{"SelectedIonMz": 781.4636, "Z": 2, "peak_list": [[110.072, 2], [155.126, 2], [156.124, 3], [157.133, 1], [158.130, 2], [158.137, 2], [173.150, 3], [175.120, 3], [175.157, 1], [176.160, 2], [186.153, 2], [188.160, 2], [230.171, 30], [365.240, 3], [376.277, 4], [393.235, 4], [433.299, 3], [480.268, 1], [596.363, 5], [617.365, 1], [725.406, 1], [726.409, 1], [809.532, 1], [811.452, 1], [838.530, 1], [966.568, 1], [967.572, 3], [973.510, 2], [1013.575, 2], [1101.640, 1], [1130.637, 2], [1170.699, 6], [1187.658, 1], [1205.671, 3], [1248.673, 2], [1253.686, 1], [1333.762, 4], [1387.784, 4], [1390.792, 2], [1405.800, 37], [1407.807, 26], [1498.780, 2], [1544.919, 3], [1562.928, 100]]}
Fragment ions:
| m/z | ion |
|---|---|
| 230.171 | tag ion |
| 365.240 | a_1 |
| 376.277 | y_1 |
| 393.235 | b_1 |
| 433.299 | y_2 |
| 480.268 | b_2 |
| 596.363 | y_3 |
| 725.406 | y_4 |
| 809.532 | a_3 |
| 966.568 | b_4 |
Likeliest peptide: [+229.1629]-YSK[+229.1629]EYGK[+229.1629] (fairly high, 90%)
Mods: a TMT 6/10/11-plex tag on the N-terminus, a TMT 6/10/11-plex tag on K3 and a TMT 6/10/11-plex tag on K7
Molecular formula: C64[13C]12H119N12[15N]3O19
Matched intensity: 19%
Backbone bonds with an ion: 6 of 6
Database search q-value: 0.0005
Protein: IST1 homolog (IST1, P53990)
Stretches of unproven order: none

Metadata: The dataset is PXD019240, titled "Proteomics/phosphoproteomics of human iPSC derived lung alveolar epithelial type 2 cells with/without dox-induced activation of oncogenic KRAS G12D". Source organism: Homo sapiens. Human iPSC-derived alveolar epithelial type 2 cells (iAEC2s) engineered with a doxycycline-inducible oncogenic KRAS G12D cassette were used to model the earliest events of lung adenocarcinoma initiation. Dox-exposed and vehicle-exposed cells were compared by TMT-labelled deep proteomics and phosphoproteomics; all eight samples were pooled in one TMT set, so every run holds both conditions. Enzyme used for proteolysis: trypsin. Analysis was carried out on Q Exactive HF-X. These are deconvoluted peaks, so an ion of higher charge, the precursor included, can appear at its 1+ m/z.